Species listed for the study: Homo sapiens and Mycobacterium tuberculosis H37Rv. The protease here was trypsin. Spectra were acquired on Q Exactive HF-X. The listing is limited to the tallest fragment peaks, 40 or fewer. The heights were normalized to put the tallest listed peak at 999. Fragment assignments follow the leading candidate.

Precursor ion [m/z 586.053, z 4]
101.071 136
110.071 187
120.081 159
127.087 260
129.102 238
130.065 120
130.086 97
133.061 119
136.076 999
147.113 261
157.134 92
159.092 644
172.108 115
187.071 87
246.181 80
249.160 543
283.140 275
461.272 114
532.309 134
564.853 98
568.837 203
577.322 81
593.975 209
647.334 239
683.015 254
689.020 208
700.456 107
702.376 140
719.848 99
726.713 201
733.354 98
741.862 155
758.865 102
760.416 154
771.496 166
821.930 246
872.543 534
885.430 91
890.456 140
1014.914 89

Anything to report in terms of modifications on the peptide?
None to report.

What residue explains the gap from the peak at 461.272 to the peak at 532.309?
Observed 71.037, residue mass 71.037, matched to alanine (A).

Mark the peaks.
[(147.113, "y1"), (246.181, "y2"), (461.272, "y5"), (532.309, "y6"), (647.334, "y7"), (760.416, "y8"), (821.930, "y16^2+"), (890.456, "y17^2+"), (593.975, "y17^3+"), (689.020, "y20^3+"), (726.713, "y21^3+"), (741.862, "b13^2+"), (129.102, "y1-18"), (130.086, "y1-17"), (249.160, "a2"), (187.071, "int(EG)"), (110.071, "immonium H"), (136.076, "immonium Y"), (159.092, "immonium W")]

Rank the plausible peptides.
YIEGVHGERPWGTVLDAGTGVK (0.99)